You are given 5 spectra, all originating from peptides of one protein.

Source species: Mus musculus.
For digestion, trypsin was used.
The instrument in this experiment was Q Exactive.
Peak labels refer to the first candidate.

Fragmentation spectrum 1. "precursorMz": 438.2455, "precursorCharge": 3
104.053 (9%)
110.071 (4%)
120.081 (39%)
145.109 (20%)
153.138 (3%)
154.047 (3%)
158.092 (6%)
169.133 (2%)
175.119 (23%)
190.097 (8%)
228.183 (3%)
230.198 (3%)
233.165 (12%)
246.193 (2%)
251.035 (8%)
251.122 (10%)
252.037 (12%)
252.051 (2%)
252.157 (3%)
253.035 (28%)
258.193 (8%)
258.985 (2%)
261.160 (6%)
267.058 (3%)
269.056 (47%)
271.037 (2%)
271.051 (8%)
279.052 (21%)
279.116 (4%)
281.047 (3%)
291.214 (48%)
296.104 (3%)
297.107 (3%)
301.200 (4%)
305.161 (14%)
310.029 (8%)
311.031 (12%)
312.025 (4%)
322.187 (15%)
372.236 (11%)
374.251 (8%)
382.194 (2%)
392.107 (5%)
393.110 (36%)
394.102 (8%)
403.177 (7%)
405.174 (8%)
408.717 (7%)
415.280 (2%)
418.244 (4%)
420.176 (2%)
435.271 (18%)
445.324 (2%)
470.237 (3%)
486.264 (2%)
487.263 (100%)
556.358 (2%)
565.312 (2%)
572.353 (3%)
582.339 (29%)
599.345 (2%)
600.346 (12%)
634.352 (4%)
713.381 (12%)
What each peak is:
175.119	y1
322.187	y2
435.271	y3
582.339	y4
713.381	y5
258.193	b1
372.236	b2
487.263	b3
600.346	b4
158.092	y1-NH3
305.161	y2-NH3
418.244	y3-NH3
565.312	y4-NH3
470.237	b3-NH3
230.198	a1
572.353	a4
233.165	int. FL-CO
251.122	int. MF-CO
261.160	int. FL
279.116	int. MF
104.053	imm(M)
120.081	imm(F)
145.109	tag ion
ID: [iTRAQ4plex]-INDIMFLFR (prob. 99%)

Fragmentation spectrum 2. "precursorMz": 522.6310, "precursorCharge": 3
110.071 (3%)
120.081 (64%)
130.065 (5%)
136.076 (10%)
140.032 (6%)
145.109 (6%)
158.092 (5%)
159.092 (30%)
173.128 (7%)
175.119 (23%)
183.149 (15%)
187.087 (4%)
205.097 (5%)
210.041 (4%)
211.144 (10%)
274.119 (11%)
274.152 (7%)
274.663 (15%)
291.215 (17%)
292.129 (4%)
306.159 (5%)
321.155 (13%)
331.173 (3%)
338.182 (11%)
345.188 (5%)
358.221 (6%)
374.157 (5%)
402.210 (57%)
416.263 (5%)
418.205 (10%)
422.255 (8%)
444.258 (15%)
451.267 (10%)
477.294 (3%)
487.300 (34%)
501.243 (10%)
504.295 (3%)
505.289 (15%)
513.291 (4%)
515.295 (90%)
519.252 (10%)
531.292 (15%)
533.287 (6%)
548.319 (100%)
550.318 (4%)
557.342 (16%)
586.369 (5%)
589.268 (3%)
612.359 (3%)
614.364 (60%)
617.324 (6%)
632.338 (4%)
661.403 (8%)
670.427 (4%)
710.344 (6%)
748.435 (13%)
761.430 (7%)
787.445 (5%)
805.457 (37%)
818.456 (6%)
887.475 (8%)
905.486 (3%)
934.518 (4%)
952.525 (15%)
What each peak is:
175.119	y1
338.182	y2
451.267	y3
548.319	y4
274.663	y4++
661.403	y5
748.435	y6
805.457	y7
952.525	y8
274.152	b1
345.188	b2
402.210	b3
515.295	b4
614.364	b5
761.430	b6
818.456	b7
905.486	b8
158.092	y1-NH3
321.155	y2-NH3
531.292	y4-NH3
787.445	y7-H2O
934.518	y8-H2O
887.475	b8-H2O
487.300	a4
586.369	a5
183.149	int. LP-CO
205.097	int. FG
211.144	int. LP
274.119	int. FGS-H2O
292.129	int. FGS
120.081	imm(F)
136.076	imm(Y)
145.109	tag ion
ID: [iTRAQ4plex]-EAGIVFGSLPIYR (prob. 99%)

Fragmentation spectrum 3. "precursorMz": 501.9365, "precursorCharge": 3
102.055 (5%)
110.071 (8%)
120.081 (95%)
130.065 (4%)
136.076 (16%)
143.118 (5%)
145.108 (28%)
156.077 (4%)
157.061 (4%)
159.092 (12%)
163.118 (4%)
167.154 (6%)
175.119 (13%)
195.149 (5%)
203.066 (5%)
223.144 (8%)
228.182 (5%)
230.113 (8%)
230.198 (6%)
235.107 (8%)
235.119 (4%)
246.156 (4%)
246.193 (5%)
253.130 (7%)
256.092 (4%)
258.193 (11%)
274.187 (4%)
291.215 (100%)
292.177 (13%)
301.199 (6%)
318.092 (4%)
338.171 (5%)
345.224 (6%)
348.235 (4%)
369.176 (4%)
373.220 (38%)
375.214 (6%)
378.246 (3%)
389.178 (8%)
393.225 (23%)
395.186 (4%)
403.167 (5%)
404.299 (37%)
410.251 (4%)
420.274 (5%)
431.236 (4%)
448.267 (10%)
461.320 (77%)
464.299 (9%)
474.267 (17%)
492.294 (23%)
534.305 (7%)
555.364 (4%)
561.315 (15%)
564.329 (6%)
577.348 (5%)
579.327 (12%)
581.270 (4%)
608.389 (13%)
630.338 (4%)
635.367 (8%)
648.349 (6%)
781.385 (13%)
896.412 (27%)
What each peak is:
291.215	y1
404.299	y2
461.320	y3
608.389	y4
338.171	y8+++
292.177	b1
393.225	b2
492.294	b3
579.327	b4
781.385	b6
896.412	b7
274.187	y1-NH3
375.214	b2-H2O
561.315	b4-H2O
648.349	b5-H2O
464.299	a3
203.066	int. SD
318.092	int. SDD
120.081	imm(F)
145.108	tag ion
ID: [iTRAQ4plex]-FTVSSDDFGLK[iTRAQ4plex] (prob. 99%)

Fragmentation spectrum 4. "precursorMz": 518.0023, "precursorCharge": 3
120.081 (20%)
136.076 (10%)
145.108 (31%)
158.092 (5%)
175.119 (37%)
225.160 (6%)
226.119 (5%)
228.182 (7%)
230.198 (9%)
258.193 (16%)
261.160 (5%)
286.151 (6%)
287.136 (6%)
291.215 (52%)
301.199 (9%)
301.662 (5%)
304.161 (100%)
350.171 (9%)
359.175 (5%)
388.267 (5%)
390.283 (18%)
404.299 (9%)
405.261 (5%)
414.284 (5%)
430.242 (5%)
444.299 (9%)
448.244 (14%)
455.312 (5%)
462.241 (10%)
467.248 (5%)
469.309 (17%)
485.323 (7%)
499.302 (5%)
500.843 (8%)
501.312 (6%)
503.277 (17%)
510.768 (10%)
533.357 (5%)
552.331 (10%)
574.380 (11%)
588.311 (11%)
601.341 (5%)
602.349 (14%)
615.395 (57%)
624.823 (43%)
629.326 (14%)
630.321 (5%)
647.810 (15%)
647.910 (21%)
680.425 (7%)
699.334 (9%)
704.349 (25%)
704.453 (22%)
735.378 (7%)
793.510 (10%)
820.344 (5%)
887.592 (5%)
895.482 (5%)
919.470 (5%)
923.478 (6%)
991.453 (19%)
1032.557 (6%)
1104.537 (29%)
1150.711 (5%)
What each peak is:
291.215	y1
390.283	y2
615.395	y4
887.592	y5
444.299	y5++
500.843	y6++
574.380	y7++
647.910	y8++
258.193	b1
405.261	b2
552.331	b3
469.309	b5++
501.312	y3-NH3
230.198	a1
533.357	int. FLK[iTRAQ4plex]
680.425	int. FFLK[iTRAQ4plex]
120.081	imm(F)
145.108	tag ion
ID: [iTRAQ4plex]-LFFLK[iTRAQ4plex]PQVK[iTRAQ4plex] (prob. 99%)

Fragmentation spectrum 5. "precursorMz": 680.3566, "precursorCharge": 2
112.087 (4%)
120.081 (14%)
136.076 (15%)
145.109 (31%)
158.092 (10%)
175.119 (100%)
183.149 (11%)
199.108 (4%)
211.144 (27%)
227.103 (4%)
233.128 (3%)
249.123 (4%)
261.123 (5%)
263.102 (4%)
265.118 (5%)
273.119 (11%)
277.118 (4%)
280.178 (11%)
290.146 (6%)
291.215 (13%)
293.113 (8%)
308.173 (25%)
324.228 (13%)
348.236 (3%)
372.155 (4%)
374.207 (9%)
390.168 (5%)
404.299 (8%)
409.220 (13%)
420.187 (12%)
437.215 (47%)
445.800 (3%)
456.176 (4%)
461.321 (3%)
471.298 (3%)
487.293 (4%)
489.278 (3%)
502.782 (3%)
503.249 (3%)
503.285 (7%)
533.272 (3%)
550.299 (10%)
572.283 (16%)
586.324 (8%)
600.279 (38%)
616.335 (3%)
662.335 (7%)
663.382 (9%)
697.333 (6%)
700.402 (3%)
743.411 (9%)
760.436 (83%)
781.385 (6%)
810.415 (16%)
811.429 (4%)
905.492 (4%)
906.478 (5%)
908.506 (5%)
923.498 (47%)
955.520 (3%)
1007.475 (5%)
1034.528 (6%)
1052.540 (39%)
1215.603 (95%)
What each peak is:
175.119	y1
290.146	y2
550.299	y4
663.382	y5
760.436	y6
1052.540	y8
308.173	b1
437.215	b2
600.279	b3
697.333	b4
810.415	b5
923.498	b6
158.092	y1-NH3
273.119	y2-NH3
420.187	y3-NH3
533.272	y4-NH3
743.411	y6-NH3
906.478	y7-NH3
1034.528	y8-H2O
905.492	b6-H2O
280.178	a1
409.220	a2
572.283	a3
183.149	int. PL-CO
211.144	int. PL
233.128	int. YP-CO
261.123	int. YP
263.102	int. FD
265.118	int. EY-CO
293.113	int. EY
324.228	int. PLI
372.155	int. EYP-H2O
374.207	int. YPL
390.168	int. EYP
471.298	int. PLIF
487.293	int. YPLI
503.249	int. EYPL
586.324	int. PLIFD
112.087	imm(R-NH3)
120.081	imm(F)
136.076	imm(Y)
145.109	tag ion
ID: [iTRAQ4plex]-YEYPLIFDR (prob. 99%)

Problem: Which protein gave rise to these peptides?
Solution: WD repeat-containing protein 64 (Wdr64, Q9D565).

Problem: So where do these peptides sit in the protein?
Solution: FTVSSDDFGLK (240-250), LFFLKPQVK (554-562), INDIMFLFR (703-711), YEYPLIFDR (943-951), EAGIVFGSLPIYR (1003-1015).

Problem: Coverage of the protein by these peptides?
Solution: Of 1086 residues, they cover 51 (5%).